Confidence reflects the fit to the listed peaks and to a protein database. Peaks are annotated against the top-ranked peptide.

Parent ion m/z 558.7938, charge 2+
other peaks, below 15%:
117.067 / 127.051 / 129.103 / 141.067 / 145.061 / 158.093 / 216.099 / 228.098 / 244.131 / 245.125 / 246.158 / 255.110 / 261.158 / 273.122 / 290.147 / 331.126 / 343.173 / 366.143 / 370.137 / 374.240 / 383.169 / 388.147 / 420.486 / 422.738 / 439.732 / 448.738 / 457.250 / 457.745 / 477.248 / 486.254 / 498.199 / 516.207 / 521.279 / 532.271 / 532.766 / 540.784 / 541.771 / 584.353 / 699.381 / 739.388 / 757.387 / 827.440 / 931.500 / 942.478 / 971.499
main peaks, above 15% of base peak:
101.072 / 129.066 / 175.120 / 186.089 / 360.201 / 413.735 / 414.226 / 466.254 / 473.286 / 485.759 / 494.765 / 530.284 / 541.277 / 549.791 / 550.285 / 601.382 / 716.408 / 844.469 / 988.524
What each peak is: y9^2 494.765; y6 716.408; y5 601.382; y4 473.286; y3 360.201; y8^2 466.254; parent-H2O^2 549.791; y10^2 530.284; y7 844.469; parent-NH3^2 550.285; y9 988.524; b2 129.066; a2 101.072; y7-NH3^2 414.226; b3 186.089; y1 175.120; y9-H2O^2 485.759; y7-H2O^2 413.735; y8 931.500; y9-NH3^2 486.254; y7^2 422.738; y7-NH3 827.440; b8 757.387; b4 273.122; b4-H2O 255.110; y2 246.158; y8-H2O^2 457.250; GS internal 145.061; GSQD internal 388.147; y9-NH3 971.499; y10-H2O^2 521.279; b5-H2O 383.169; b6 516.207; b10 942.478; y6-NH3 699.381; DK internal 244.131; SQ internal 216.099; a4 245.125; b6-H2O 498.199; y8-NH3^2 457.745; GS-CO internal 117.067; y5-NH3 584.353; SQD internal 331.126; a3 158.093; GS-H2O internal 127.051; y3-NH3 343.173
Interpretation: GAGSQDKINAR
Posterior probability: 99%
Modified residues: none; Monoisotopic mass: 1115.5683 Da; Mass error: +4.2 ppm; Bonds covered: 10 of 10; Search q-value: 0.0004; Specificity: one end was not made by the enzyme; Order not shown by the fragments: none

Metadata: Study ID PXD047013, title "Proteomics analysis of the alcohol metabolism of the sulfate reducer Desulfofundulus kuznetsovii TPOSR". The sample analysed here came from Desulfofundulus sp. TPOSR. Enzyme: trypsin. Instrument and fragmentation method: Orbitrap Exploris 480, HCD.